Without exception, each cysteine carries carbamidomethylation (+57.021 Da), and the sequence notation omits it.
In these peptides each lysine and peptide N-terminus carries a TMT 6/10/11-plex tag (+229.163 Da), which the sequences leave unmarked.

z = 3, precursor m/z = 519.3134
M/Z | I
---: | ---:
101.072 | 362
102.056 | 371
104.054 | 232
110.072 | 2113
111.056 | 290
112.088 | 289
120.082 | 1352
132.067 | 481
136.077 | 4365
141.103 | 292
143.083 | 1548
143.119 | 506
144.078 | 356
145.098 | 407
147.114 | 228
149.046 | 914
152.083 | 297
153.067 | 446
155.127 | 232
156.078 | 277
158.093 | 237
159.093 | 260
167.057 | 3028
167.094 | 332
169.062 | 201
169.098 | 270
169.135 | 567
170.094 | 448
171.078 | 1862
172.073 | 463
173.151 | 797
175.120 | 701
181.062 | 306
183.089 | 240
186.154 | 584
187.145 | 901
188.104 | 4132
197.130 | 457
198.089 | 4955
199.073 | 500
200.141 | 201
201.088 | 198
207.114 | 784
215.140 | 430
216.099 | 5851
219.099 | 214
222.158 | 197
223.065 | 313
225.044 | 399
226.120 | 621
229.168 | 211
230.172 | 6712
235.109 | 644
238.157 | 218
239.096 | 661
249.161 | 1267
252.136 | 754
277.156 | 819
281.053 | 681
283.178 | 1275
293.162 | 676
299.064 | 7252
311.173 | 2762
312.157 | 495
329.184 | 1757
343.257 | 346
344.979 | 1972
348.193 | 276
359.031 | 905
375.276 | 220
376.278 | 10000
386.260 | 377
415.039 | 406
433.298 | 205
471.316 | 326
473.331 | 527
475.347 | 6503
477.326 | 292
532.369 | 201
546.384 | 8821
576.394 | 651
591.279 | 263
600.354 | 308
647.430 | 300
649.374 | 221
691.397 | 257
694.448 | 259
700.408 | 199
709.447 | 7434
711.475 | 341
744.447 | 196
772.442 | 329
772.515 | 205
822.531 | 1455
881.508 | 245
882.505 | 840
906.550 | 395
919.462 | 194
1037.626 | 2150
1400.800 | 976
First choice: LEQTAHATVK, probability 98%
Mods: only the fixed ones; Formula: C63[13C]8H120N16[15N]2O20; Monoisotopic mass: 1554.9135 Da; Backbone bonds with an ion: 7 of 9; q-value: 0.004; Source protein: Bacterioferritin (bfr2, Q0KEU2); Location: 93-102; Species: Cupriavidus necator; Measured neutral mass: 1554.918 Da; Order not fixed by the main ion series: E2-Q3, T4-A5
Ions assigned:
376.28: y(1)
475.35: y(2)
576.39: y(3)
647.43: y(4)
343.26: b(1)
600.35: b(3)
772.44: b(5)
744.45: a(5)
101.07: Q immonium
102.06: E immonium
110.07: H immonium
230.17: intact tag

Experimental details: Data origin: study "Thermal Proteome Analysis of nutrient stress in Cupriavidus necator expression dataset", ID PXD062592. Sample origin: Cupriavidus necator H16. The study examines how Cupriavidus necator H16 responds to nitrogen limitation, which induces PHA bioplastic production. Cells were grown 48 h in minimal gluconate medium with full or limited ammonium. They were compared by expression proteomics and by TMT-labelled thermal proteome profiling of intact cells across a heat gradient. The sample: strain: H16; material: cells. Protease: trypsin. Spectrometer: Q Exactive. Peaks come from MaxQuant's processed lists, in which most multiply charged fragments are given as 1+.